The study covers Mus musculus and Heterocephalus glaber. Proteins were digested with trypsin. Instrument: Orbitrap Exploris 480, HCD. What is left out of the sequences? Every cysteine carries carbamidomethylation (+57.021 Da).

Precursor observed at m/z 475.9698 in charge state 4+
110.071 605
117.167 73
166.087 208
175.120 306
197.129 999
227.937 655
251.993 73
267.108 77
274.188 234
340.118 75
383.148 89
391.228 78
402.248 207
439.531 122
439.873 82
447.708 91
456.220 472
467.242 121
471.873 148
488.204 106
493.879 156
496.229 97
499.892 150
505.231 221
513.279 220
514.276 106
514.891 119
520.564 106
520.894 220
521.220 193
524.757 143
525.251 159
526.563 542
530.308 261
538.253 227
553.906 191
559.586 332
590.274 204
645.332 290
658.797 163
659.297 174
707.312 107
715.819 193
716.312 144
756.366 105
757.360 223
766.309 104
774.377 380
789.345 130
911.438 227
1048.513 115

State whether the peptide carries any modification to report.
Yes, record cyclisation to pyroglutamate on the N-terminus and oxidation on M4.

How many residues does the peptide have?
It has 15 residues.

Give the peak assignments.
{"197.129": "a2", "110.071": "H immonium", "526.563": "y12³⁺", "456.220": "y7²⁺", "774.377": "y6", "559.586": "y13³⁺", "175.120": "y1", "645.332": "y5", "530.308": "y4", "274.188": "y2", "911.438": "y7", "757.360": "y6-NH3", "513.279": "y4-NH3", "402.248": "y3", "590.274": "y9²⁺", "715.819": "y11²⁺", "659.297": "y10²⁺ iso1", "658.797": "y10²⁺", "524.757": "y8²⁺", "789.345": "y12²⁺", "439.531": "y10³⁺", "1048.513": "y8", "707.312": "y11-NH3²⁺", "756.366": "y6-H2O", "447.708": "y7-NH3²⁺", "383.148": "int(NHM)", "267.108": "int(HE)"}

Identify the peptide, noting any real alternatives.
[-17.0265]-QLVM[+15.9949]NHMHHEDQQVR, probability 98%

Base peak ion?
The ion a2 accounts for m/z 197.129: the first 2 residues (QL), charge 1+, minus CO.

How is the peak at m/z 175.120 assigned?
Identity of m/z 175.120: y1 - the last residue (R), charge 1+.

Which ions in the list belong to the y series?
y1, y2, y3, y4, y5, y6, y7, y8, y9, y10, y11, y12 and y13.

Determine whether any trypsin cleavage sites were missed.
There are none.